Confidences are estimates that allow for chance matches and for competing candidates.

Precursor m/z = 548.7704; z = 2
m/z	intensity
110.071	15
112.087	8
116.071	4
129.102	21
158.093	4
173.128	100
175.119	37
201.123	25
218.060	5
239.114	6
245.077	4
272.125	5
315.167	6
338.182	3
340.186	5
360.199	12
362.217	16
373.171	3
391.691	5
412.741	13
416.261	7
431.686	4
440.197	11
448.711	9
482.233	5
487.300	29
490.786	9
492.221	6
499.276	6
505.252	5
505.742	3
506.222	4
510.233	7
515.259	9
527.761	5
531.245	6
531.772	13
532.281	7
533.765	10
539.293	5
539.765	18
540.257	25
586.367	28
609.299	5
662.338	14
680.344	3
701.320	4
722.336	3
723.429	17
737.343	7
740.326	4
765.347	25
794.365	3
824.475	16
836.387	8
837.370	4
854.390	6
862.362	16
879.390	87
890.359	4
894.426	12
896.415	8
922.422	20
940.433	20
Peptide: SINCYRGQR
Est. probability: 99%
Chemical formula: C44H73N17O14S
Share of listed intensity explained: 56%
Backbone bonds with an ion: 7 of 8
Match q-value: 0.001
Protein: Small ribosomal subunit protein uS13 (rpsM, B2UNG5)
Location: 84-92
Cleavage: one end was not made by the enzyme
Labelled peaks:
110.071	15	unassigned
112.087	8	immonium R-NH3
116.071	4	unassigned
129.102	21	unassigned
158.093	4	y1-NH3
173.128	100	a2
175.119	37	y1
201.123	25	b2
218.060	5	int NC
239.114	6	unassigned
245.077	4	unassigned
272.125	5	unassigned
315.167	6	b3
338.182	3	unassigned
340.186	5	y5(2+)
360.199	12	y3
362.217	16	unassigned
373.171	3	unassigned
391.691	5	y6(2+)
412.741	13	unassigned
416.261	7	unassigned
431.686	4	unassigned
440.197	11	y7-NH3(2+)
448.711	9	y7(2+)
482.233	5	unassigned
487.300	29	unassigned
490.786	9	unassigned
492.221	6	unassigned
499.276	6	y4-NH3
505.252	5	y8(2+)
505.742	3	unassigned
506.222	4	unassigned
510.233	7	unassigned
515.259	9	unassigned
527.761	5	unassigned
531.245	6	unassigned
531.772	13	unassigned
532.281	7	unassigned
533.765	10	unassigned
539.293	5	unassigned
539.765	18	prec-H2O(2+)
540.257	25	prec-NH3(2+)
586.367	28	unassigned
609.299	5	unassigned
662.338	14	y5-NH3
680.344	3	unassigned
701.320	4	unassigned
722.336	3	unassigned
723.429	17	unassigned
737.343	7	b6
740.326	4	unassigned
765.347	25	y6-NH3
794.365	3	b7
824.475	16	unassigned
836.387	8	unassigned
837.370	4	unassigned
854.390	6	unassigned
862.362	16	unassigned
879.390	87	y7-NH3
890.359	4	unassigned
894.426	12	a8
896.415	8	y7
922.422	20	b8
940.433	20	unassigned

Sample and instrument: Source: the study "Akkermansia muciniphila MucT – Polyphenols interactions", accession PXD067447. The material is from Akkermansia muciniphila ATCC BAA-835. Experimental condition: strain: MucT (ATCC BAA-835); material: cells; medium: basal medium; treatment: vehicle control; time: 21 h. For digestion, trypsin was used. Instrument: Orbitrap Exploris 480 (fragmentation by HCD).